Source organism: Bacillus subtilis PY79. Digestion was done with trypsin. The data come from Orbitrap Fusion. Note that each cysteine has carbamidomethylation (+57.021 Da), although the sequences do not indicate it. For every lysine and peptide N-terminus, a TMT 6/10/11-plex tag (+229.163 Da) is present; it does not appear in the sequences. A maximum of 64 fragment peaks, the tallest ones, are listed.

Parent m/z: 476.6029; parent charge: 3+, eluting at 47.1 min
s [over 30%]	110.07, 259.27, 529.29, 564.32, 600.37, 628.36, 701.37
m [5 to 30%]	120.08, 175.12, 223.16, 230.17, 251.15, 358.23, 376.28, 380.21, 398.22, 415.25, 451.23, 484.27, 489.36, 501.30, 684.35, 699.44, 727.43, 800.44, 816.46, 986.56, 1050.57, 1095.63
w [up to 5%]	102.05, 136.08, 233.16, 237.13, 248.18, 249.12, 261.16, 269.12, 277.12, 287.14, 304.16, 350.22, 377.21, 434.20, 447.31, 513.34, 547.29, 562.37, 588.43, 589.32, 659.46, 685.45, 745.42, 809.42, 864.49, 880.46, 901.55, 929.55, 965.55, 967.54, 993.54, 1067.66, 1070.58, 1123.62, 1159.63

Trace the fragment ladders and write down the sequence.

Precursor m/z 476.6029, charge 3+, neutral mass 1426.787 Da.

y series from the C-terminal end, starting value H2O + H+ (19.018):
y1 175.12: +156.10 = R
y2 304.16: +129.04 = E
y3 451.23: +147.07 = F
y4 564.32: +113.09 = L/I
y5 701.37: +137.05 = H
y6 800.44: +99.07 = V
y? 1070.58: +270.14 = perhaps N + R (order unknown)
Gap between the last y ion and the whole peptide (MH+): 357.21 = Q with the terminal +229.16

b series, N-terminal residue first, counted from a proton (1.007):
b1 358.23: +357.22 = Q with the terminal +229.16
b2 415.25: +57.02 = G
b3 529.29: +114.04 = N
b4 628.36: +99.07 = V
b5 727.43: +99.07 = V
b6 864.49: +137.06 = H

This spectrum was matched to QGNVVHLFER, which has a computed mass of 1426.788 Da. These steps cannot tell L from I.

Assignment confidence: confident
Fragment matches: 175.12 = y1; 304.16 = y2; 451.23 = y3; 564.32 = y4; 701.37 = y5; 800.44 = y6; 1070.58 = y9; 358.23 = b1; 415.25 = b2; 529.29 = b3; 628.36 = b4; 727.43 = b5; 864.49 = b6; 287.14 = y2-NH3; 434.20 = y3-NH3; 547.29 = y4-NH3; 684.35 = y5-NH3; 398.22 = b2-NH3; 501.30 = a3; 600.37 = a4; 699.44 = a5; 223.16 = internal HL-CO; 233.16 = internal LF-CO; 237.13 = internal VH; 249.12 = internal FE-CO; 251.15 = internal HL; 261.16 = internal LF; 277.12 = internal FE; 350.22 = internal VHL; 102.05 = immonium E; 110.07 = immonium H; 120.08 = immonium F; 230.17 = cleaved tag